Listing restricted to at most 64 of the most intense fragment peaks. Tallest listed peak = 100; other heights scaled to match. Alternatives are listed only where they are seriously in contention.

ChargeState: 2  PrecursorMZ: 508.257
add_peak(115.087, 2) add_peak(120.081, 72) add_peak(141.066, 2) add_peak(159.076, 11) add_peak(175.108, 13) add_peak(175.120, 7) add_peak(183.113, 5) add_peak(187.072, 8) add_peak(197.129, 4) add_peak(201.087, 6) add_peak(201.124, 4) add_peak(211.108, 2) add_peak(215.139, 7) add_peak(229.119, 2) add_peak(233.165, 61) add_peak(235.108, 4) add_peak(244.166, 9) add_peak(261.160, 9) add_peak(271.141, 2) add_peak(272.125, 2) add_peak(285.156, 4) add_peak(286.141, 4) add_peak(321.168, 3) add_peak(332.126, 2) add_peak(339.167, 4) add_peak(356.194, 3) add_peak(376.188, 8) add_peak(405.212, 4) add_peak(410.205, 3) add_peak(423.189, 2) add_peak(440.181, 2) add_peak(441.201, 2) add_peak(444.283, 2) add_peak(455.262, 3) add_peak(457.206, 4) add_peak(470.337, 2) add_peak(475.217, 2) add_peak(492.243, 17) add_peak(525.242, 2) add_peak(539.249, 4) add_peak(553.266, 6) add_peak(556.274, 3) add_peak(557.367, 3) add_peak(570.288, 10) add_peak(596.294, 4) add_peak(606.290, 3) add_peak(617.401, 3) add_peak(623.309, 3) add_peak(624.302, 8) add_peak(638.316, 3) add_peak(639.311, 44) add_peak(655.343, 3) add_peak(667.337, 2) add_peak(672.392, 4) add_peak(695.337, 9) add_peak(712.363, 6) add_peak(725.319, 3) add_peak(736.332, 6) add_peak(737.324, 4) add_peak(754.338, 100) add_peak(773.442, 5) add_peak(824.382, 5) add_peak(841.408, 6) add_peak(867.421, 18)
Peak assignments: 175.108 y2 +VG, 187.072 b2 +DA, 286.141 b3 +V, 457.206 b5 +GN, 570.288 b6 +L, 712.363 b8 +AA, 841.408 b9 +E, 655.343 y7-H2O, 440.181 b5-NH3, 553.266 b6-NH3, 623.309 b7-H2O, 624.302 b7-NH3, 695.337 b8-NH3, 824.382 b9-NH3, 159.076 a2
Best hit: DAVGNLAAEVG
Reliability: 99%
Runners-up: none
Mods: none | Molecular formula: C42H70N12O17 | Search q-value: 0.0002 | Protein match: NADPH-dependent FMN reductase-like domain-containing protein (Rv3054c, P95105) | Protein positions: 174-184 | Neutral mass: 1014.499 Da
Probably mixed in: FLDFSTER, charge 2, m/z 507.75; its peaks: 175.120 y1, 261.160 b2, 376.188 b3, 405.212 y3, 492.243 y4, 639.311 y5, 754.338 y6, 867.421 y7

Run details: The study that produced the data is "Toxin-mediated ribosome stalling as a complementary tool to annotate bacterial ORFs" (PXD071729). Species of origin: Mycobacterium tuberculosis H37Rv. Digestion of the proteins employed trypsin. Mass spectrometer: Orbitrap Eclipse.